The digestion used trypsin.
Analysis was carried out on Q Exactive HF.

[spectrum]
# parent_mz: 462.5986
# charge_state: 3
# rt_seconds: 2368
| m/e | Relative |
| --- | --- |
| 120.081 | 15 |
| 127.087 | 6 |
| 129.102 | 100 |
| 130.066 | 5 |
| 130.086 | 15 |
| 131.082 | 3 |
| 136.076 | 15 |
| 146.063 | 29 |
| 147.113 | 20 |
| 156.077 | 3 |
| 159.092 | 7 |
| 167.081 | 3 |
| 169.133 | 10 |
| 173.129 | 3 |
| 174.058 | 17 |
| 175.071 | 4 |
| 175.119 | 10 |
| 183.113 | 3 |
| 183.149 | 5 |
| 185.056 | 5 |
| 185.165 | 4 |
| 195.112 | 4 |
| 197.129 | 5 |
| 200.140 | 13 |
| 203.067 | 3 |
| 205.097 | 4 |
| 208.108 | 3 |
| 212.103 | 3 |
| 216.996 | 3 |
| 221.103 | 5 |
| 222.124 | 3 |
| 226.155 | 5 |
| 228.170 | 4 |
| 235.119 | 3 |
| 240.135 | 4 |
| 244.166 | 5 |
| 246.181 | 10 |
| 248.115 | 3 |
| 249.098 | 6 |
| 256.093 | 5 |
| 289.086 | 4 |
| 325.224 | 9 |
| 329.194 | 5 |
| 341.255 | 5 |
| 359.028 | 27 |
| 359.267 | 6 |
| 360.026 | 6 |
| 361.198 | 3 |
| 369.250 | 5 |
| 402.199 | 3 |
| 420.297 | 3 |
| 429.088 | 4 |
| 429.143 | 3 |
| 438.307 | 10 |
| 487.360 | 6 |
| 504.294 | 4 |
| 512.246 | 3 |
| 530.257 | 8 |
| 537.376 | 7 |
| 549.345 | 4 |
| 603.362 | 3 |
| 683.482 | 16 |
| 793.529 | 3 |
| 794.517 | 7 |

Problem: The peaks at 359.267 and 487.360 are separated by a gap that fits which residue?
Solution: The two peaks differ by 128.093; this matches lysine (K), residue mass 128.095.

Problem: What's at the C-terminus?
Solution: Lysine, symbol K.

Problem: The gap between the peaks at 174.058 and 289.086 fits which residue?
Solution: The gap equals 115.028 and corresponds to aspartate (D), which has a residue mass of 115.027.

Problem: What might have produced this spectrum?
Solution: [+42.0106]-MDSAKQPVKLVK
Confidence: 99%

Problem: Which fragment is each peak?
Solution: 129.102 y1-H2O; 146.063 a1; 147.113 y1; 174.058 b1; 683.482 y6; 130.086 y1-NH3; 246.181 y2; 438.307 internal PVKL; 325.224 internal PVK; 537.376 internal PVKLV; 794.517 y7-NH3; 359.267 y3; 487.360 y4; 341.255 y3-H2O; 228.170 y2-H2O; 289.086 b2; 402.199 internal DSAK; 429.143 b4-H2O